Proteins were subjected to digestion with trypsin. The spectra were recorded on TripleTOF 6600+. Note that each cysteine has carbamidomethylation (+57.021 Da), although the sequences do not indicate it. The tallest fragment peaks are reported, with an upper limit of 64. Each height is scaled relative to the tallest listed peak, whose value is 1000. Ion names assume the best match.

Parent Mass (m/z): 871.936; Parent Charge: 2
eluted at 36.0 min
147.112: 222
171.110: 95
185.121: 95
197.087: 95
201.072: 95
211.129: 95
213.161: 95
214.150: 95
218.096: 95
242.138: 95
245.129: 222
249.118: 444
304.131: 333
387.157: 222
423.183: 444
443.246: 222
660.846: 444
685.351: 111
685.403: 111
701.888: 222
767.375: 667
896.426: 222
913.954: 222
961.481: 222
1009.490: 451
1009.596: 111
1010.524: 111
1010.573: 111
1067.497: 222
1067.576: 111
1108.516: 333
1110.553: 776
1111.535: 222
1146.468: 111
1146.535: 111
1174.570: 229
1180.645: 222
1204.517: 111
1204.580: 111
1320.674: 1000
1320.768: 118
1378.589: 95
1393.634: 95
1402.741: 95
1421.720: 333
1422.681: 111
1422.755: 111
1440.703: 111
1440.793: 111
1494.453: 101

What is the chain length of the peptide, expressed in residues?
15 residues in total.

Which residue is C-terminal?
Residue: lysine (K).

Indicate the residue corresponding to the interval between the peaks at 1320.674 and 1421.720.
For a gap of 101.046, the match is threonine (T), with residue mass 101.048.

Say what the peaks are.
- y1, 147.11
- y6, 767.38
- y7, 896.43
- y8, 1009.49
- y9, 1110.55
- y11, 1320.67
- y11++, 660.85
- y12, 1421.72
- b4, 423.18
- b3-H2O, 304.13

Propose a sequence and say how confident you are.
SSFTPITLESFAEWK [0.99]

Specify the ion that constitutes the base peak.
At m/z 1320.674: y11, corresponding to the last 11 residues (PITLESFAEWK), charge 1+.

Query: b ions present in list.
b4.